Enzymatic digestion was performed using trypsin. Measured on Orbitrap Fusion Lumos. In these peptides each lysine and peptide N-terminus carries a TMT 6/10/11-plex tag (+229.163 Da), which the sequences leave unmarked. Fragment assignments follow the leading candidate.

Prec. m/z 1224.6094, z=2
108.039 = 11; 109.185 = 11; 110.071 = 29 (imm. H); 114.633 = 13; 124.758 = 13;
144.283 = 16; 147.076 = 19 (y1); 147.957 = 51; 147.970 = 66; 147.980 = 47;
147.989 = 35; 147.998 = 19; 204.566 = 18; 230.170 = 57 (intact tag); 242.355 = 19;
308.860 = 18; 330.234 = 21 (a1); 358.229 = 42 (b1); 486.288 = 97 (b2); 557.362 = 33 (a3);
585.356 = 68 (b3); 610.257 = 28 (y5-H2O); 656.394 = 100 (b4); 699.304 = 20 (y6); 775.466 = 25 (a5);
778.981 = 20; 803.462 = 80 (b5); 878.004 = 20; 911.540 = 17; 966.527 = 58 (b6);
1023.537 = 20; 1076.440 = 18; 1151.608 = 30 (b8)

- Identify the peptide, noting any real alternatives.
  QQVAFYGQTLGQAQAHSQEQ - confident

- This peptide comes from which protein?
  Far upstream element binding protein 3 (FUBP3, A0A8C0N5W1), residues 553 to 572.

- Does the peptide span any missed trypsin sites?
  Zero missed sites.

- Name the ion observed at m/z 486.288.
  Identity of m/z 486.288: b2 - the first 2 residues (QQ), charge 1+.

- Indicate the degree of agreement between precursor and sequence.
  Using the theoretical m/z of 1224.6089, one obtains an error of +0.4 ppm.